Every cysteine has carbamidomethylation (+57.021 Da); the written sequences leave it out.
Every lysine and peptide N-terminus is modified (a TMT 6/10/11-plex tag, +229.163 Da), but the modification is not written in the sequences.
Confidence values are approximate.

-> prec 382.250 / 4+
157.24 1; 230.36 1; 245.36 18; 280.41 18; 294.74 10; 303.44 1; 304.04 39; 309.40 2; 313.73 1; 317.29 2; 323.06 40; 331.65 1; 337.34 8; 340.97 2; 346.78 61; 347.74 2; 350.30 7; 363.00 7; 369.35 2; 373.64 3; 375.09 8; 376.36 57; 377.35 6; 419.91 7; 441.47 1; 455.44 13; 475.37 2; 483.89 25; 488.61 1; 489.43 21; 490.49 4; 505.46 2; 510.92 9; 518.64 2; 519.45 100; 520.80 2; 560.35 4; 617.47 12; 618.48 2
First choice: KHNAGALK (99%)
Molecular formula: C60[13C]12H123N16[15N]3O16
Calculated monoisotopic mass: 1524.9709 Da
Intensity explained: 82%
Species: Paratrimastix pyriformis
Measured neutral mass: 1524.971 Da
Fragment annotation:
| m/z | ion |
|---|---|
| 245.36 | y2²⁺ |
| 304.04 | b4³⁺ |
| 323.06 | b5³⁺ |
| 346.78 | b6³⁺ |
| 363.00 | b2²⁺ |
| 376.36 | y1 |
| 377.35 | y1+i |
| 419.91 | b3²⁺ |
| 455.44 | b4²⁺ |
| 483.89 | b5²⁺ |
| 489.43 | y2 |
| 490.49 | y2+i |
| 519.45 | b6²⁺ |
| 560.35 | y3 |
| 617.47 | y4 |
| 618.48 | y4+i |

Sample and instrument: Biological source: Paratrimastix pyriformis. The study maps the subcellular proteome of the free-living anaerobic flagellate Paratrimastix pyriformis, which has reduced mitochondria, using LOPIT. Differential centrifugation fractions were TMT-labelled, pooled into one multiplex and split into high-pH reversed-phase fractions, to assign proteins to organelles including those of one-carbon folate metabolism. Enzymatic digestion was performed using trypsin. The peptide ions were fragmented by CID; the mass spectrometer was Orbitrap Fusion. The fragment scans are low resolution (about ±0.5 m/z).